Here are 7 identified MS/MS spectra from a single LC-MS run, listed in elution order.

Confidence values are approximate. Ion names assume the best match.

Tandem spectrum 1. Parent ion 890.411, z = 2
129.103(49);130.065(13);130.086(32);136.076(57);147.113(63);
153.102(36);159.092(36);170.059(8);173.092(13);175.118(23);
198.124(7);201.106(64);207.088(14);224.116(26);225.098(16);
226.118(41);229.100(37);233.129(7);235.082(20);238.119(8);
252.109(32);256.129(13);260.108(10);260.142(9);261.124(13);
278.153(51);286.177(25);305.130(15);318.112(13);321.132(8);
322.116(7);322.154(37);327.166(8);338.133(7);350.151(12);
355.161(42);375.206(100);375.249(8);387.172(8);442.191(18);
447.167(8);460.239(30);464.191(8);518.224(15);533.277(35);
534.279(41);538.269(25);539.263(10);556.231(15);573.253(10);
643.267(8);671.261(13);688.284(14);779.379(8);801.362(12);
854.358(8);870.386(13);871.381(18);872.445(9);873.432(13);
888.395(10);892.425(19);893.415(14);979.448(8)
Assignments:
  129.103 y1-H2O+
  130.086 y1-NH3+
  136.076 imm Y
  147.113 y1+
  159.092 imm W
  198.124 internal PQ-CO
  201.106 internal PM-CO
  207.088 internal HS-H2O
  224.116 internal NH-CO
  225.098 internal HS
  226.118 internal PQ
  229.100 internal PM
  252.109 internal NH
  260.142 y2-H2O+
  261.124 y2-NH3+
  278.153 y2+
  322.154 a2+
  350.151 b2+
  355.161 internal PQE
  375.206 y3+
  442.191 internal SPQE
  447.167 b3-NH3+
  464.191 b3+
  518.224 internal PQEY
  538.269 y4+
  671.261 b5-NH3+
  688.284 b5+
  801.362 b6+
  870.386 b7-H2O+
  871.381 b7-NH3+
  888.395 b7+
  892.425 y7+
  979.448 y8+
Likeliest peptide: WYNHSLSPQEYPMK, very high

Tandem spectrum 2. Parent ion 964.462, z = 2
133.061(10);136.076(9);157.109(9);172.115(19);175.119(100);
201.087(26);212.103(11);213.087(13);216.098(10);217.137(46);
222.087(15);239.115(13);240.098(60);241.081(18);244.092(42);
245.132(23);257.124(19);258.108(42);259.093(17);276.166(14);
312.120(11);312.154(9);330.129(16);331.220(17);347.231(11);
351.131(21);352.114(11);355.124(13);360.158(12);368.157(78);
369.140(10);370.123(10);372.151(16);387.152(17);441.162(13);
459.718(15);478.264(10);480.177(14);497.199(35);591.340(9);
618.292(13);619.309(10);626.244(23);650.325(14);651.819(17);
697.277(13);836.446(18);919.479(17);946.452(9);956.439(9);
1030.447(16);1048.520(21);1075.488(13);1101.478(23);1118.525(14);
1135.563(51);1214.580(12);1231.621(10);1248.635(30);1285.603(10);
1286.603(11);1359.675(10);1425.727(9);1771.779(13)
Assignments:
  157.109 y1-H2O+
  175.119 y1+
  217.137 a2+
  245.132 b2+
  276.166 y2+
  360.158 b3+
  478.264 y4+
  591.340 y5+
  836.446 y8+
  919.479 y9-CH4SO+
  1048.520 y10-CH4SO+
  1135.563 y11-CH4SO+
  1248.635 y12-CH4SO+
Likeliest peptide: MLDQQLSEM[Oxidation]GSTLTTTR, high

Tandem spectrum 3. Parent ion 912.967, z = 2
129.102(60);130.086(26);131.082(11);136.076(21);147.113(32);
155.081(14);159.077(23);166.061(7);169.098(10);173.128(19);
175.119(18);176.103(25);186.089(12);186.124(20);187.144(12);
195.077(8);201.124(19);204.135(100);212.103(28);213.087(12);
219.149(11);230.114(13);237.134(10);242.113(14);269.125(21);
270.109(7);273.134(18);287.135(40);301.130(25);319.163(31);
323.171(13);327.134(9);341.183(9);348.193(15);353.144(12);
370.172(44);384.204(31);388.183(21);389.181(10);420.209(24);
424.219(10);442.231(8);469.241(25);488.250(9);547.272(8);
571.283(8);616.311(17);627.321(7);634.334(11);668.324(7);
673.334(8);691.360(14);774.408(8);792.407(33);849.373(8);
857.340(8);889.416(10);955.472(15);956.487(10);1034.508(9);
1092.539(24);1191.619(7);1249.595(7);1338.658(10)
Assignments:
  129.102 y1-H2O+
  130.086 y1-NH3+
  131.082 a2+
  136.076 imm Y
  147.113 y1+
  159.077 b2+
  173.128 internal TV-CO
  186.089 internal GQ
  186.124 y2-H2O+
  201.124 internal TV
  204.135 y2+
  212.103 internal QT-H2O
  230.114 internal QT
  237.134 internal VH
  269.125 b3-H2O+
  270.109 b3-NH3+
  273.134 internal HY-CO
  287.135 b3+
  301.130 internal HY
  319.163 y3+
  348.193 internal TVF
  370.172 b4-H2O+
  384.204 internal FVH
  388.183 b4+
  420.209 y4+
  469.241 b5-H2O+
  616.311 b6-H2O+
  634.334 y6+
  691.360 y7+
  774.408 y8-H2O+
  792.407 y8+
  955.472 y9+
  1092.539 y10+
  1191.619 y11+
  1338.658 y12+
Likeliest peptide: TGQTVFVHYTGTLTDGK, very high

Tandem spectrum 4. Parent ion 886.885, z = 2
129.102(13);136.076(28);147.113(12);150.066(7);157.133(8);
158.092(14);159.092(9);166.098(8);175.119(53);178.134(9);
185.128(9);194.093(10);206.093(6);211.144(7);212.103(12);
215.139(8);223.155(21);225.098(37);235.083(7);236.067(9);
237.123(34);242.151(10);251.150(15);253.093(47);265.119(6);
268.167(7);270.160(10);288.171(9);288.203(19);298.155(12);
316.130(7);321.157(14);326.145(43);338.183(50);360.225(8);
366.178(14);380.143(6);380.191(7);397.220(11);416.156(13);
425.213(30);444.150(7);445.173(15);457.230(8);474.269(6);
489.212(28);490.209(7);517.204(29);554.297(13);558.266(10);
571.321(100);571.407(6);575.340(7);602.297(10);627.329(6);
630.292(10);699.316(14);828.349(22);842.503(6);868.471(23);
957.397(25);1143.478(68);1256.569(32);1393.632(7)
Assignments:
  136.076 imm Y
  158.092 y1-NH3+
  159.092 imm W
  175.119 y1+
  237.123 a2+
  265.119 b2+
  321.157 y2-NH3+
  338.183 y2+
  366.178 internal DHL
  380.143 b3+
  416.156 internal YDH
  445.173 internal WEE
  489.212 a4+
  517.204 b4+
  602.297 a5+
  630.292 b5+
  699.316 y5+
  828.349 y6+
  957.397 y7+
  1143.478 y8+
  1256.569 y9+
  1393.632 y10+
Likeliest peptide: TYDHLWEEMTEYR, very high

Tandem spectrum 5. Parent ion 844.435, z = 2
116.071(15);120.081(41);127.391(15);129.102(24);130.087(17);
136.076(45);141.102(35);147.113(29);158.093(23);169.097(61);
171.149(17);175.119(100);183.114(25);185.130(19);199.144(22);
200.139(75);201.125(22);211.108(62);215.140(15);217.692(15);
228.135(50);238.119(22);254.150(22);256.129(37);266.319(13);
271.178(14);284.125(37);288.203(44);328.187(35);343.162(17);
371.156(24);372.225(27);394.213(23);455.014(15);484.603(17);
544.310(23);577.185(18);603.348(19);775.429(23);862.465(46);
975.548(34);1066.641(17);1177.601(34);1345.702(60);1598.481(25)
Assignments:
  141.102 internal PA-CO
  158.093 y1-NH3+
  169.097 internal PA
  175.119 y1+
  183.114 internal LS-H2O
  200.139 a2+
  201.125 internal LS
  211.108 b2-NH3+
  228.135 b2+
  238.119 internal PAS-H2O
  256.129 internal PAS
  271.178 y2-NH3+
  284.125 internal DPA
  288.203 y2+
  343.162 b3+
  371.156 internal DPAS
  603.348 y5+
  775.429 y7+
  862.465 y8+
  975.548 y9+
  1177.601 y11+
  1345.702 y13+
Likeliest peptide: NLDPASDLSATVSELR, very high

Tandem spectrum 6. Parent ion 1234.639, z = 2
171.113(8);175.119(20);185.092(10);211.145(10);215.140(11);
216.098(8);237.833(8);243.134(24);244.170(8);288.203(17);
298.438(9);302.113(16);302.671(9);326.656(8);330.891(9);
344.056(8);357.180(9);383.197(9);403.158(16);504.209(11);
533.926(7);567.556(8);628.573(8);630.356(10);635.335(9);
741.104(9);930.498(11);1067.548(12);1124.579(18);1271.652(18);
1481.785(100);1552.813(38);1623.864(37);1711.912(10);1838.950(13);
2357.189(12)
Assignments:
  171.113 internal VA
  175.119 y1+
  211.145 internal PL
  215.140 a2+
  243.134 b2+
  302.113 internal WD
  403.158 internal TWD
  504.209 internal TTWD
  630.356 y6+
  930.498 y9+
  1067.548 y10+
  1124.579 y11+
  1271.652 y12+
  1481.785 y14+
  1552.813 y15+
  1623.864 y16+
Likeliest peptide: LETTWDVAAPLFGHTAQAAAIER, high

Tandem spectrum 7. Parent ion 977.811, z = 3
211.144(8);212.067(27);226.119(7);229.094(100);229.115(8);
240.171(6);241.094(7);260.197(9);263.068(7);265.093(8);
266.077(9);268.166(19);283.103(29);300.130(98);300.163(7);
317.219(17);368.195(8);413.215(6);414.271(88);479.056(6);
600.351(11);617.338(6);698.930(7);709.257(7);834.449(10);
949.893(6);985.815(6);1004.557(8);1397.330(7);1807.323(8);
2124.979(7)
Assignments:
  212.067 b2-NH3+
  229.094 b2+
  260.197 y2+
  263.068 internal DM[Oxidation]
  268.166 internal PGI
  283.103 b3-NH3+
  300.130 b3+
  317.219 y3+
  413.215 b4+
  414.271 y4+
  600.351 y5+
  834.449 y7+
  1004.557 y9+
Likeliest peptide: NNAIVGNIGHFDNEVDM[Oxidation]AGLYAWPGIK, high

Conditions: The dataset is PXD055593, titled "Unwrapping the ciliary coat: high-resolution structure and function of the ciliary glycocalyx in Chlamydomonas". The biological source of the sample is Chlamydomonas reinhardtii. The study characterises the ciliary glycocalyx of Chlamydomonas reinhardtii, whose main component is the mucin-like glycoprotein FMG1B, using cryo-EM, cryo-ET and proteomics, and compares wild type with fmg1b and fmg1a-fmg1b mutants. The runs deposited here are in-source CID LC-MS/MS analyses of isolated cilia from the wild-type strain, used to identify N-glycosites of FMG1B. Conditions of this sample: strain: M32; genotype: wild type; material: isolated cilia. Protein digestion was performed with trypsin. Fragmentation by HCD; spectra measured on Q Exactive HF.